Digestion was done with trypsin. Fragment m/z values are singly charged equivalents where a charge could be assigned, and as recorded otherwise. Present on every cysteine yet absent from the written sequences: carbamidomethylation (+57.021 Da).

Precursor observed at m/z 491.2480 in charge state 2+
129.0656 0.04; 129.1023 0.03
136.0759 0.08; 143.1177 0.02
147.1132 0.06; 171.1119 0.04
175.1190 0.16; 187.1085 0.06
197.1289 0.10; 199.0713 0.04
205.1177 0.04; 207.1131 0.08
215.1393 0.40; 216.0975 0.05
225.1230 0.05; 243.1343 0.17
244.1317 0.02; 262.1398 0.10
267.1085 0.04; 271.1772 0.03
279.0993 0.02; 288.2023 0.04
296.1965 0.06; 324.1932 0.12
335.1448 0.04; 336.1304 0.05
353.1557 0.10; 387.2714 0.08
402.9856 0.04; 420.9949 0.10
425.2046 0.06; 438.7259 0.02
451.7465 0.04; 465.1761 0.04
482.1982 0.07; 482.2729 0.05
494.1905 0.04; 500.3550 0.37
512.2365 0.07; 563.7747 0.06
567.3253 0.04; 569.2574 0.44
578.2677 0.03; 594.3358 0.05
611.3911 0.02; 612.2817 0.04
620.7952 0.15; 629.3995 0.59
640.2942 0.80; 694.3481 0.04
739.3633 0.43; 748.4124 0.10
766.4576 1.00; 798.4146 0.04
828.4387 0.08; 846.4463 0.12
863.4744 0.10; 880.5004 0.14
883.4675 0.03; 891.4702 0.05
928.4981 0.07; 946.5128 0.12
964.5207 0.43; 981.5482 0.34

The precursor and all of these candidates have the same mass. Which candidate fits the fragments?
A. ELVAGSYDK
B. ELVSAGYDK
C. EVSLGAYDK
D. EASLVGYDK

Result: A, ELVAGSYDK. Match counts for b and y ions: 8 for A, 6 for B, 3 for C and 3 for D.

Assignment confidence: almost certain, 99%
Identified fragments:
y6	640.29
y5	569.26
y7	739.36
a2	215.14
b2	243.13
b3-H2O	324.19
y2	262.14
imm Y	136.08
y4	512.24
y3	425.20
y1	147.11
int. AGS	216.10
b2-H2O	225.12
y1-H2O	129.10
y2-H2O	244.13